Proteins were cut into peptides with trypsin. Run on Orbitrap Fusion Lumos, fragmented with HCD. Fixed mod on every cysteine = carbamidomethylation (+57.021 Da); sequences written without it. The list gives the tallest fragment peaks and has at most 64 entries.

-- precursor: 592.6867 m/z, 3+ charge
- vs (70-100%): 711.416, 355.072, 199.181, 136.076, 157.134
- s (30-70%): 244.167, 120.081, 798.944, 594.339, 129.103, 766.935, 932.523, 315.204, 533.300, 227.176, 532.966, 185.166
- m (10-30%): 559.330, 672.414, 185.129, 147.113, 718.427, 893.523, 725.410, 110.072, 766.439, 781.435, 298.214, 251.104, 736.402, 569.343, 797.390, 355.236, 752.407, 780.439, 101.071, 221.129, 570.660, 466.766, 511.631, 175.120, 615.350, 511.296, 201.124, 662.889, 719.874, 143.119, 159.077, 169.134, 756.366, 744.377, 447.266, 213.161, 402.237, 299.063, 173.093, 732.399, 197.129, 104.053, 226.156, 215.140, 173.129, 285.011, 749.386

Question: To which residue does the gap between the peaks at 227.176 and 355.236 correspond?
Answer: The residue matching the gap of 128.060 is glutamine (Q), residue mass 128.059.

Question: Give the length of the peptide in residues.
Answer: 16 residues long.

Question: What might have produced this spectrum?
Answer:
1. LIQPPKDVNVIMIAPK | near certain

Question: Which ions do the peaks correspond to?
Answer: 711.416 = y13^2+, 199.181 = a2, 244.167 = y2, 129.103 = y1-H2O, 315.204 = y3, 227.176 = b2, 559.330 = y5, 672.414 = y6, 147.113 = y1, 766.439 = y14-H2O^2+, 355.236 = b3, 101.071 = imm. Q, 662.889 = y12^2+, 104.053 = imm. M, 226.156 = y2-H2O

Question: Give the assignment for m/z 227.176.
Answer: Identity of m/z 227.176: b2 - the first 2 residues (LI), charge 1+.

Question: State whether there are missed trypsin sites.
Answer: Number missed: 1, directly after K6.

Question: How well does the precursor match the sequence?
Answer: The calculated m/z is 592.6866, so the error is +0.2 ppm.